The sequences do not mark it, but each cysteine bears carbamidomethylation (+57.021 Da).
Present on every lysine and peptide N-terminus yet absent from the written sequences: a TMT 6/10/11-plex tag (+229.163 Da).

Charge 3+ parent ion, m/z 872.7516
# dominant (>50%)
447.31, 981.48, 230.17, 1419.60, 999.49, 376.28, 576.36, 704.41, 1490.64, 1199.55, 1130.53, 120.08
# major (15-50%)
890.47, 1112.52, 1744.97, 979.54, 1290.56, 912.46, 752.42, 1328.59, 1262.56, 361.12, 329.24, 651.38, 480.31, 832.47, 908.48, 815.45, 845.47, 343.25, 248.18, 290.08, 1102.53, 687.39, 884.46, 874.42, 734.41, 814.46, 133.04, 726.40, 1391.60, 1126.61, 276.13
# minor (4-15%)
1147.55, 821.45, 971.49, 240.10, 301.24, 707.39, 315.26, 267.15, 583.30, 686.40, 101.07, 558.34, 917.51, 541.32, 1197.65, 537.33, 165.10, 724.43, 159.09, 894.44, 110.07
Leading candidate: IHGNTCSMCEAFFQQEAK
How sure: 99%
Elemental formula: C106[13C]8H176N28[15N]2O34S3 | Error: -0.3 ppm | Backbone bonds with an ion: 17 of 17 | Neutral mass: 2615.233 Da | Order not shown by the fragments: none
Marked peaks:
y1 376.28
y2 447.31
y3 576.36
y4 704.41
y5 832.47
y6 979.54
y7 1126.61
y8 1197.65
b1 343.25
b2 480.31
b3 537.33
b4 651.38
b5 752.42
b6 912.46
b7 999.49
b8 1130.53
b9 1290.56
b10 1419.60
b11 1490.64
y3-H2O 558.34
y4-H2O 686.40
y4-NH3 687.39
y5-H2O 814.46
y5-NH3 815.45
b5-H2O 734.41
b6-H2O 894.44
b7-H2O 981.48
b8-H2O 1112.52
a1 315.26
a5 724.43
a6 884.46
a7 971.49
a8 1102.53
a9 1262.56
a10 1391.60
int. FQ 276.13
int. CE 290.08
int. CEA 361.12
immonium Q 101.07
immonium H 110.07
immonium F 120.08
immonium C(cam) 133.04
tag ion 230.17

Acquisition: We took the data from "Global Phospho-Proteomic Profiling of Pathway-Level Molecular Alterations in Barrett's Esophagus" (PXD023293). Source organism: Homo sapiens. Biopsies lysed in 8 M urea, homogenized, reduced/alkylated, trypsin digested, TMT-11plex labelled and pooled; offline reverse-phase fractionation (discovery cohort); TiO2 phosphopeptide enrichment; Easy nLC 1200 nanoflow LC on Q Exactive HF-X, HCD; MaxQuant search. Proteins were cut into peptides with trypsin. The mass spectrometer used for acquisition was Q Exactive HF-X. Fragment peaks have been charge-reduced to 1+ wherever their charge could be determined.